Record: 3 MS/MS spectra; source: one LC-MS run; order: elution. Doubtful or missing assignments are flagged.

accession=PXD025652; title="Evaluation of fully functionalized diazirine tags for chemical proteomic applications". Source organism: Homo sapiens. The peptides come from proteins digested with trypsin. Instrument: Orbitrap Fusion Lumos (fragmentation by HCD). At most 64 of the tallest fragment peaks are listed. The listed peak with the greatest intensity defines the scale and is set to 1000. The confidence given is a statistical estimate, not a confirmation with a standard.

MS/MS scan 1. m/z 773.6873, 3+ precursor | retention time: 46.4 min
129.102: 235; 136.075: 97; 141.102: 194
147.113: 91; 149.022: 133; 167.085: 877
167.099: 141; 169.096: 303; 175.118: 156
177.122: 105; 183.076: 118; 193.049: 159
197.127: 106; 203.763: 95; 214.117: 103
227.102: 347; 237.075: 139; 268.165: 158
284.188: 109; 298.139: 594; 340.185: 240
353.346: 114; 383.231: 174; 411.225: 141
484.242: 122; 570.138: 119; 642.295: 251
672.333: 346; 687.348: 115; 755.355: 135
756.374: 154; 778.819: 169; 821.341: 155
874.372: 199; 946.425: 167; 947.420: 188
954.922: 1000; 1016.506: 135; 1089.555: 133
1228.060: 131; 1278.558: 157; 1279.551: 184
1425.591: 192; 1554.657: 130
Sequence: APELPAVSEFSTSETMGHSADR (probable)
Calculated mass: 2318.0485 Da | Matched intensity: 50% | Bonds covered: 10 of 21 | Protein match: Trifunctional enzyme subunit beta, mitochondrial (HADHB, P55084) | Organism: Homo sapiens | Order not fixed by the main ion series: A1-P2, P5-V7, S11-E14, T15-M16, G17-D21
Assignments:
129.102: 235 (?); 136.075: 97 (?); 141.102: 194 (a2)
147.113: 91 (?); 149.022: 133 (?); 167.085: 877 (?)
167.099: 141 (?); 169.096: 303 (b2); 175.118: 156 (y1)
177.122: 105 (?); 183.076: 118 (?); 193.049: 159 (?)
197.127: 106 (?); 203.763: 95 (?); 214.117: 103 (?)
227.102: 347 (?); 237.075: 139 (?); 268.165: 158 (internal-PAV)
284.188: 109 (?); 298.139: 594 (b3); 340.185: 240 (internal-PEL)
353.346: 114 (?); 383.231: 174 (a4); 411.225: 141 (b4)
484.242: 122 (internal-PAVSE); 570.138: 119 (?); 642.295: 251 (y6)
672.333: 346 (?); 687.348: 115 (?); 755.355: 135 (?)
756.374: 154 (?); 778.819: 169 (?); 821.341: 155 (y15(2+))
874.372: 199 (y8); 946.425: 167 (y18-17(2+)); 947.420: 188 (?)
954.922: 1000 (y18(2+)); 1016.506: 135 (?); 1089.555: 133 (?)
1228.060: 131 (?); 1278.558: 157 (y12); 1279.551: 184 (y12 M+1)
1425.591: 192 (y13); 1554.657: 130 (y14)

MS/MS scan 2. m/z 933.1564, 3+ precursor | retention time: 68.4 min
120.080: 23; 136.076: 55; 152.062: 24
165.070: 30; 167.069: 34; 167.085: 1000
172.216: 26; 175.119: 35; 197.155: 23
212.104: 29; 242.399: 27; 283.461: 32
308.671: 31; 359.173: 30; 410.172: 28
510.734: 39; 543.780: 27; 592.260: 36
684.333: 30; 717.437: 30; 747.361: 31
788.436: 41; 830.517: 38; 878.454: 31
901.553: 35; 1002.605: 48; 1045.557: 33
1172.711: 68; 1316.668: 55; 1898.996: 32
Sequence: DRIHSTYM[+15.9949]YLAGSIGLTALSAIAISR picked at isotope +1 (probable)
Calculated mass: 2795.4640 Da | Matched intensity: 22% | Bonds covered: 9 of 25 | Protein match: Growth hormone-inducible transmembrane protein (GHITM, Q9H3K2) | Organism: Homo sapiens | Order not fixed by the main ion series: D1-M8, L10-A11, G12-I14, G15-L16, S20-S25
Assignments:
120.080: 23 (?); 136.076: 55 (Y immonium); 152.062: 24 (?)
165.070: 30 (?); 167.069: 34 (?); 167.085: 1000 (?)
172.216: 26 (?); 175.119: 35 (y1); 197.155: 23 (?)
212.104: 29 (?); 242.399: 27 (?); 283.461: 32 (?)
308.671: 31 (?); 359.173: 30 (?); 410.172: 28 (?)
510.734: 39 (b8(2+)); 543.780: 27 (?); 592.260: 36 (b9(2+))
684.333: 30 (b11(2+)); 717.437: 30 (y7); 747.361: 31 (b13-18(2+))
788.436: 41 (?); 830.517: 38 (y8); 878.454: 31 (?)
901.553: 35 (y9); 1002.605: 48 (y10); 1045.557: 33 (?)
1172.711: 68 (y12); 1316.668: 55 (?); 1898.996: 32 (?)

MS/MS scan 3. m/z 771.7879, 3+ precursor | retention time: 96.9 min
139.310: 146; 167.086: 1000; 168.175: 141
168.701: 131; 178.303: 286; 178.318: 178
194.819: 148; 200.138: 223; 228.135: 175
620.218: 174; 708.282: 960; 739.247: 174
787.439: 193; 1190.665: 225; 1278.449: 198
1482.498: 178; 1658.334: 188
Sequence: NLSLLVVGVGAVFSLLFHLGTR picked at isotope +1 (uncertain)
Assignments:
139.310: 146 (?); 167.086: 1000 (?); 168.175: 141 (?)
168.701: 131 (?); 178.303: 286 (?); 178.318: 178 (?)
194.819: 148 (?); 200.138: 223 (a2); 228.135: 175 (b2)
620.218: 174 (?); 708.282: 960 (?); 739.247: 174 (?)
787.439: 193 (y15(2+)); 1190.665: 225 (y10); 1278.449: 198 (?)
1482.498: 178 (?); 1658.334: 188 (?)